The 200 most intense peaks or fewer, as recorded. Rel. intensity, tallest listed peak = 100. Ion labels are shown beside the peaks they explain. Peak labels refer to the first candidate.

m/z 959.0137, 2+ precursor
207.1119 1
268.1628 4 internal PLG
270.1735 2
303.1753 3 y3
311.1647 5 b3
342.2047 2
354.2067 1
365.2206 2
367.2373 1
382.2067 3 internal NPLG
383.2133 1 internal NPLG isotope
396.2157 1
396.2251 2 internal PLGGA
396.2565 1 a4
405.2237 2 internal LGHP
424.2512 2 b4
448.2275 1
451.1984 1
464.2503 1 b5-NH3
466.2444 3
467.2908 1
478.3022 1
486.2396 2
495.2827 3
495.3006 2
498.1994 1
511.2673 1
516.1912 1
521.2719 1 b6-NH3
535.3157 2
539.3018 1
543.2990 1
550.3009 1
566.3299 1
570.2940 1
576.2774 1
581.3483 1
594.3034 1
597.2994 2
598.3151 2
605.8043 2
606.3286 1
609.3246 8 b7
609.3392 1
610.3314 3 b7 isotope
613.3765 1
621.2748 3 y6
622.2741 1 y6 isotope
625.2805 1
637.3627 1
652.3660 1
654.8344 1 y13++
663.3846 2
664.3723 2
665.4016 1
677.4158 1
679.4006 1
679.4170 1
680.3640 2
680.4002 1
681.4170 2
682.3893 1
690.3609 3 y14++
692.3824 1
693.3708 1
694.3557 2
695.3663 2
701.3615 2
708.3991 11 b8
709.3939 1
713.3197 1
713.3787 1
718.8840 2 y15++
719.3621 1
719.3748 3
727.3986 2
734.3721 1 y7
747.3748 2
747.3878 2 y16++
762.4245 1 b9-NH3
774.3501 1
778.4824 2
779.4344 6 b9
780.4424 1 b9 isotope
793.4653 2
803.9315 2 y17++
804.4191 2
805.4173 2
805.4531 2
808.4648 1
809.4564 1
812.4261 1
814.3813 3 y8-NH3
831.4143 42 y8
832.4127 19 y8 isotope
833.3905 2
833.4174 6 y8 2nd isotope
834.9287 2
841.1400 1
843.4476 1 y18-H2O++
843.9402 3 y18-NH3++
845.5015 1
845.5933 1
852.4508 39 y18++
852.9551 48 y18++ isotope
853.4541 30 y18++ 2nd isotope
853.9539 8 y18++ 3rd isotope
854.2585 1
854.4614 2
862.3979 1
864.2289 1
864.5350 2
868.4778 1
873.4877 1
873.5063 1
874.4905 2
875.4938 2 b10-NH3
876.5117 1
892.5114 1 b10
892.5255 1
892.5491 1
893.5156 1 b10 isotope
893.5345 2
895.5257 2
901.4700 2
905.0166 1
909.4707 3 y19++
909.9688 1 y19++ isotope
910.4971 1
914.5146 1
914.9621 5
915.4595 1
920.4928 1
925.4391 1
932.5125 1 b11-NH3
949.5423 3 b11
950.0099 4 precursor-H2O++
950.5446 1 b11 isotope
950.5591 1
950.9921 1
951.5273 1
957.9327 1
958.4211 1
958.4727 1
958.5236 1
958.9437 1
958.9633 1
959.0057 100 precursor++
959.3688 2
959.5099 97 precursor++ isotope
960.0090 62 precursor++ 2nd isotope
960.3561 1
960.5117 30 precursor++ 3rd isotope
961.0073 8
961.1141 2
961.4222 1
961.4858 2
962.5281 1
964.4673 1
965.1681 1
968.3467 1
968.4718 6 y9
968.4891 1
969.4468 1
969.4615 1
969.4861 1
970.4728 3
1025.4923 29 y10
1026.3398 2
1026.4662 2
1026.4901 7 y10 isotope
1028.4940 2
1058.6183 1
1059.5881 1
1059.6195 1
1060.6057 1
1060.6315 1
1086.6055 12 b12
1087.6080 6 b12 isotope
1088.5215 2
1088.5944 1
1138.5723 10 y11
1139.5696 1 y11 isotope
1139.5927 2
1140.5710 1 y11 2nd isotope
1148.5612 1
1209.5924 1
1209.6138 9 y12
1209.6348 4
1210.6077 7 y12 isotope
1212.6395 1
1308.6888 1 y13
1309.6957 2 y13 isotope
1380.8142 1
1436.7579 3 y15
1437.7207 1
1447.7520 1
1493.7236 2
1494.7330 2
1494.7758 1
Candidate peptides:
#1 VNPLGGAVALGHPLGC(cam)TGAR: confident, 99%
Modified residues: carbamidomethylation on C16
Formula: C82H137N27O24S
Mass error: +4.1 ppm
Cleavages seen: 15 of 19
Organism: Homo sapiens
Observed mass: 1916.013 Da

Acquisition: Derived from Homo sapiens. Sample conditions: material: esophagogastric junction tissue. Proteolysis was carried out with trypsin. Mass spectrometer used: autoflex.